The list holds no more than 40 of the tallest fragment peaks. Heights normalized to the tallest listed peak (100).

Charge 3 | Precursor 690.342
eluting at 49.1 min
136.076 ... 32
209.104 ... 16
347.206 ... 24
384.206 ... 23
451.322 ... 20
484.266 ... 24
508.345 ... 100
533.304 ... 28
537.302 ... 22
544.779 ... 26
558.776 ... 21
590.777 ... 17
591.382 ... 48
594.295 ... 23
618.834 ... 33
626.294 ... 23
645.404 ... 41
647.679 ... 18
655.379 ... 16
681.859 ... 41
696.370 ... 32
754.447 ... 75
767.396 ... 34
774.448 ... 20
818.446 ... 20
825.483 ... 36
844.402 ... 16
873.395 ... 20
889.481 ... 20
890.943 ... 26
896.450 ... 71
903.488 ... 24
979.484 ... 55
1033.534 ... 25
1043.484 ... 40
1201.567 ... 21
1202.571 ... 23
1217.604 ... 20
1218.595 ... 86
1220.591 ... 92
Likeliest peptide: [TMTpro]-NNYAEM[Oxidation]HAYM[Oxidation]GK[TMTpro]
Confidence in the match: 99%
Modifications: a TMTpro tag on the N-terminus, oxidation on M6, oxidation on M10 and a TMTpro tag on K12 | Explained intensity: 49% | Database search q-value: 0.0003 | Protein: Glutamate receptor ionotropic, NMDA 2B (Grin2b, Q01097) | Protein positions: 697-708 | Order not fixed by the main ion series: N1-N2
Annotated peaks:
451.322: y1
508.345: y2
655.379: y3
818.446: y4
889.481: y5
533.304: b2
696.370: b3
767.396: b4
896.450: b5
1043.484: b6
590.777: b7^2
626.294: b8^2
591.382: y3-CH4SO
754.447: y4-CH4SO
825.483: y5-CH4SO
979.484: b6-CH4SO
136.076: Y immonium

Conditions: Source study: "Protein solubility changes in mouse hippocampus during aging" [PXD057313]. organism=Mus musculus. Sample details: run type: fraction series; material: hippocampus; fraction: 40. Digestion protease: trypsin. Mass spectrometer: Orbitrap Exploris 480. Fragmentation method: HCD.